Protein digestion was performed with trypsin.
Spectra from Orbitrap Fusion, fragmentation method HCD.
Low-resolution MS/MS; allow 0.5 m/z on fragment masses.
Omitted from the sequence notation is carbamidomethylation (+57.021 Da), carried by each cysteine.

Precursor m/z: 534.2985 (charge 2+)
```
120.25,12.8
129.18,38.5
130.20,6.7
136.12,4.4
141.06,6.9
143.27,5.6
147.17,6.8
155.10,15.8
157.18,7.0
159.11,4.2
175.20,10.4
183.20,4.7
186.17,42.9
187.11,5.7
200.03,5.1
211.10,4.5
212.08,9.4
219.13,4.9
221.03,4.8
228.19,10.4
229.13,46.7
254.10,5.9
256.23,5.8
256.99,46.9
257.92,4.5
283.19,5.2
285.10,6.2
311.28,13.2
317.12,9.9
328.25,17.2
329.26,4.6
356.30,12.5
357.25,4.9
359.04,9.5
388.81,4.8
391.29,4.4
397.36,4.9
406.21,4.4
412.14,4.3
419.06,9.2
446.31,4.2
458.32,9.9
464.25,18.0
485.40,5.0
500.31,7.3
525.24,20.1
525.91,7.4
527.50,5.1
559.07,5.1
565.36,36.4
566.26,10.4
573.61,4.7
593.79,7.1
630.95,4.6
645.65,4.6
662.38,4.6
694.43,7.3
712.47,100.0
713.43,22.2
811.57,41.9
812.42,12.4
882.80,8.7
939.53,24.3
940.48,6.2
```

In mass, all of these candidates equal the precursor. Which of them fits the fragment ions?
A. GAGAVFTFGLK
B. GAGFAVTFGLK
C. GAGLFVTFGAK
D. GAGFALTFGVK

GAGAVFTFGLK, candidate A. How many b and y ions match? 14 for A, 9 for B, 7 for C and 5 for D.

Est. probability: 99%
Labelled peaks:
| m/z | ion |
|---|---|
| 147.17 | y1 |
| 317.12 | y3 |
| 464.25 | y4 |
| 565.36 | y5 |
| 712.47 | y6 |
| 811.57 | y7 |
| 882.80 | y8 |
| 939.53 | y9 |
| 129.18 | b2 |
| 186.17 | b3 |
| 256.99 | b4 |
| 356.30 | b5 |
| 446.31 | y4-H2O |
| 694.43 | y6-H2O |
| 485.40 | b6-H2O |
| 229.13 | a4 |
| 328.25 | a5 |
| 525.24 | p-H2O^2+ |
| 120.25 | immonium F |
| 566.26 | y5 isotope |
| 713.43 | y6 isotope |
| 812.42 | y7 isotope |
| 940.48 | y9 isotope |